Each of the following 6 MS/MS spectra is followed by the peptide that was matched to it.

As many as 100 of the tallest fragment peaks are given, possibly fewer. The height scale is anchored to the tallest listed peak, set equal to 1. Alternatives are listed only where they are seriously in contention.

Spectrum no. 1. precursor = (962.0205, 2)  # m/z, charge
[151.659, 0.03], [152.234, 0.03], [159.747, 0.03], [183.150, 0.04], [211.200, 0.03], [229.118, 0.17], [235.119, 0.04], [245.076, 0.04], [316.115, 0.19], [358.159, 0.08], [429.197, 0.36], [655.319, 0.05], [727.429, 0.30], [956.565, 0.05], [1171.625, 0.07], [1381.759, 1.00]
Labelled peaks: 727.43 (y7), 1171.63 (y11), 1381.76 (y13), 229.12 (b2), 358.16 (b3), 429.20 (b4), 245.08 (int DE), 316.12 (int DEA)
Leading candidate: LDEAIPLSEVEPAAEIVK
Confidence: very likely, 90%

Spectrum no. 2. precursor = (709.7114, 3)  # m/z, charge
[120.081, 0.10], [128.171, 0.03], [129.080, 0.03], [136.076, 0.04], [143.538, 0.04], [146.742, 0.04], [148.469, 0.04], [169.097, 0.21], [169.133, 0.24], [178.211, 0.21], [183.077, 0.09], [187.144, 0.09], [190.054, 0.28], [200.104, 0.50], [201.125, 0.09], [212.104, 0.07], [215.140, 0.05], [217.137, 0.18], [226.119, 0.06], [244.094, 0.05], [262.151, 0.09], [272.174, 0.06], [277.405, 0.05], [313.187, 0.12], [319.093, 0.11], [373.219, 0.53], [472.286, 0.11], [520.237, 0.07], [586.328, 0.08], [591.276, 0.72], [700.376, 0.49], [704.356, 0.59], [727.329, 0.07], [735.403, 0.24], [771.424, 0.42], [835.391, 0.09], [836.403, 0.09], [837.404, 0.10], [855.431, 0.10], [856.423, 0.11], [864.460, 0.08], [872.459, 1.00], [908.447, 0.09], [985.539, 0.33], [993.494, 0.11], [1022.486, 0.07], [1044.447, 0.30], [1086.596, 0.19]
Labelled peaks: 373.22 (y3), 472.29 (y4), 586.33 (y5), 700.38 (y6), 771.42 (y7), 872.46 (y8), 985.54 (y9), 1086.60 (y10), 200.10 (b2), 313.19 (b3), 183.08 (b2-NH3), 855.43 (b8-H2O), 856.42 (b8-NH3), 169.10 (int PA), 187.14 (int TL-CO), 215.14 (int TL), 226.12 (int GPA), 244.09 (int EN), 120.08 (Imm-F)
Leading candidate: AQLFENLGPATLTANNVPTR
Confidence: near certain, 99%

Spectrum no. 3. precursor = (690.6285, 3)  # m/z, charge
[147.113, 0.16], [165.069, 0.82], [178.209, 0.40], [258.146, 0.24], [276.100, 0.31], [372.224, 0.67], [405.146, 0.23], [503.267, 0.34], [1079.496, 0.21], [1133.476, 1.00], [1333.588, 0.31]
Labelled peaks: 147.11 (y1), 372.22 (y3), 503.27 (y4), 1133.48 (y10), 1333.59 (y12), 276.10 (b2), 405.15 (b3), 258.15 (y2-NH3)
Leading candidate: M[Oxidation]QEANFTVSSM[Oxidation]HGDMPQK
Confidence: very likely, 85%
Other possibilities: another sequence or form [long shot, 15%]

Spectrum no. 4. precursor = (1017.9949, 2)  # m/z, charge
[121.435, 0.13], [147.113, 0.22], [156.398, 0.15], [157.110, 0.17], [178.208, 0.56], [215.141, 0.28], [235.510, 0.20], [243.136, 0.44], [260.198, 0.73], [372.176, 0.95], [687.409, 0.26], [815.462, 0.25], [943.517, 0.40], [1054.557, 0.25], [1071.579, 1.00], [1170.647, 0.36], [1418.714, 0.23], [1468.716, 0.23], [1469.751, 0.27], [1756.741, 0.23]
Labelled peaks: 147.11 (y1), 260.20 (y2), 687.41 (y6), 815.46 (y7), 943.52 (y8), 1071.58 (y9), 1170.65 (y10), 1418.71 (y12), 243.14 (b2), 372.18 (b3), 1054.56 (y9-NH3), 215.14 (a2)
Leading candidate: IEEMNTM[Oxidation]VQQQQEAVIK
Confidence: very likely, 85%
Other possibilities: IEEM[Oxidation]NTMVQQQQEAVIK [long shot, 10%]
Too few site-determining ions to place the modification firmly.

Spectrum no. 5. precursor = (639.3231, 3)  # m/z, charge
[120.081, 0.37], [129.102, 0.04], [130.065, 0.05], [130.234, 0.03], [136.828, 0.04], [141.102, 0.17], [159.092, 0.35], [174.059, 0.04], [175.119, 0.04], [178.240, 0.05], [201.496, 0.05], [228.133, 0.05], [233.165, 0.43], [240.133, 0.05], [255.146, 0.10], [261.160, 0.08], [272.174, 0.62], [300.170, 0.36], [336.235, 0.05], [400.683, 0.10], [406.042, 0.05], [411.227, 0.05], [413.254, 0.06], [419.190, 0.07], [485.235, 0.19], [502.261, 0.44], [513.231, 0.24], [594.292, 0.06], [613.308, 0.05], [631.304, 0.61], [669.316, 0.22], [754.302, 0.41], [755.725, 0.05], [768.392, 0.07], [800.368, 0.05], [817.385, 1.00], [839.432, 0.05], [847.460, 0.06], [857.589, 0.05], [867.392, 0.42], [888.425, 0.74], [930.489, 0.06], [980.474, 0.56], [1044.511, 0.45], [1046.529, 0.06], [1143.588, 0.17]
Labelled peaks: 175.12 (y1), 272.17 (y2), 502.26 (y4), 631.30 (y5), 817.39 (y6), 888.43 (y7), 1044.51 (y9), 1143.59 (y10), 261.16 (b2), 255.15 (y2-NH3), 485.24 (y4-NH3), 800.37 (y6-NH3), 400.68 (y6-NH3^2), 613.31 (y11-NH3^2), 233.17 (a2), 228.13 (int GVA), 513.23 (int PDGSGV), 120.08 (Imm-F), 159.09 (Imm-W)
Leading candidate: FLPDGSGVVGVAWETEPR
Confidence: near certain, 99%

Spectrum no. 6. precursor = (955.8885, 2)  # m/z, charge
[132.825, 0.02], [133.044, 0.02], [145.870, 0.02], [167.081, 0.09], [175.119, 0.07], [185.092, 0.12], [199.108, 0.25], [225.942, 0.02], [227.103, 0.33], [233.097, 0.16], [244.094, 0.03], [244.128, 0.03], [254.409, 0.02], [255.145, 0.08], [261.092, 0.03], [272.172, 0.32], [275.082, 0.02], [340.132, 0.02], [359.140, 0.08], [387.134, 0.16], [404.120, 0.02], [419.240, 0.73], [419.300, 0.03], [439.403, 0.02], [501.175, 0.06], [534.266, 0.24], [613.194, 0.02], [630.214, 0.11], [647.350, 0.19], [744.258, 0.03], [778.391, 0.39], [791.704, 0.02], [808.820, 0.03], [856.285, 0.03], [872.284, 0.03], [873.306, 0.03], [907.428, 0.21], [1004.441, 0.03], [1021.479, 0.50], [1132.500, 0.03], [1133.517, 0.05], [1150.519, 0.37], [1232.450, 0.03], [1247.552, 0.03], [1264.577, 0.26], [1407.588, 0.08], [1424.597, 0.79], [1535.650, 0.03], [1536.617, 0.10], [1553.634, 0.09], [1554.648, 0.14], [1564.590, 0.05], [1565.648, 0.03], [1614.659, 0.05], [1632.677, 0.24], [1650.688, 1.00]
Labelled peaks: 175.12 (y1), 272.17 (y2), 419.24 (y3), 534.27 (y4), 647.35 (y5), 778.39 (y6), 907.43 (y7), 1021.48 (y8), 1150.52 (y9), 1424.60 (y11), 1553.63 (y12), 1650.69 (y13), 261.09 (b2), 255.15 (y2-NH3), 1132.50 (y9-H2O), 1536.62 (y12-NH3), 1632.68 (y13-H2O), 340.13 (b3-H2O), 872.28 (b7-H2O), 233.10 (a2), 199.11 (int PE-CO), 227.10 (int PE), 244.09 (int NE), 275.08 (int C[Carbamidomethyl]N), 387.13 (int PEC[Carbamidomethyl]), 501.18 (int PEC[Carbamidomethyl]N), 630.21 (int PEC[Carbamidomethyl]NE), 744.26 (int PEC[Carbamidomethyl]NEN), 133.04 (Imm-C(cam)), 1554.65 (y12 13C)
Leading candidate: EMPEC[Carbamidomethyl]NENEMLDFPR
Confidence: near certain, 99%

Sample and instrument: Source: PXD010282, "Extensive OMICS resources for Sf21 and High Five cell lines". Organisms in this study: Spodoptera frugiperda and Trichoplusia ni. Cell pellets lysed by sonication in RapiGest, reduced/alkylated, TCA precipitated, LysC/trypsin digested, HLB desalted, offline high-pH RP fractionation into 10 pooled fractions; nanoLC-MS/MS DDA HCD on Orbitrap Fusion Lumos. The protein sample was treated with trypsin for digestion. Multiply charged fragments may be listed at their singly charged m/z, since the data were charge-deconvoluted.